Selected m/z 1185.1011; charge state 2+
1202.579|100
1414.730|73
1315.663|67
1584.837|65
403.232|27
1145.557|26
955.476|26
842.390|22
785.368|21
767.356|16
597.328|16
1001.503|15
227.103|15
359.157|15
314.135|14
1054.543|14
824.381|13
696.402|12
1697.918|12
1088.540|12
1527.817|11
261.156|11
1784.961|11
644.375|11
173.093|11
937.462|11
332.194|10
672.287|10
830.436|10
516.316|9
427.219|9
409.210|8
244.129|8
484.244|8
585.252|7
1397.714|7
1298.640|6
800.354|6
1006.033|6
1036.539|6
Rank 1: TAADPESLGIVIGGSGNGEQIAANK
How sure: almost certain, 99%
Next best: nothing close
Formula: C99H165N29O38; Theoretical neutral mass: 2368.1870 Da; Backbone bonds with an ion: 19 of 24; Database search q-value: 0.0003; Organism: Streptomyces rimosus; Neutral mass: 2368.188 Da
Annotation:
173.09: b2
227.10: int(PE)
244.13: b3
261.16: y2
314.14: int(PES)
332.19: y3
359.16: b4
403.23: y4
427.22: int(PESL)
484.24: int(PESLG)
516.32: y5
585.25: b6
597.33: int(PESLGI)
644.38: y6
672.29: b7
767.36: b8-H2O
785.37: b8
824.38: b9-H2O
830.44: y8
842.39: b9
937.46: b10-H2O
955.48: b10
1001.50: y10
1006.03: y21^2
1036.54: b11-H2O
1054.54: b11
1088.54: y11
1145.56: y12
1202.58: y13
1298.64: y14-NH3
1315.66: y14
1397.71: y15-NH3
1414.73: y15
1527.82: y16
1584.84: y17
1697.92: y18
1784.96: y19

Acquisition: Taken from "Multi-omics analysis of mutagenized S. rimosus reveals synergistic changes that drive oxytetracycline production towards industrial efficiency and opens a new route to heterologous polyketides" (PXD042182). The specimen is from Streptomyces rimosus subsp. rimosus. The sample: material: cells. Proteins were cut into peptides with trypsin. Run on Q Exactive HF. The software merged each recognised isotope cluster into one peak at charge 1.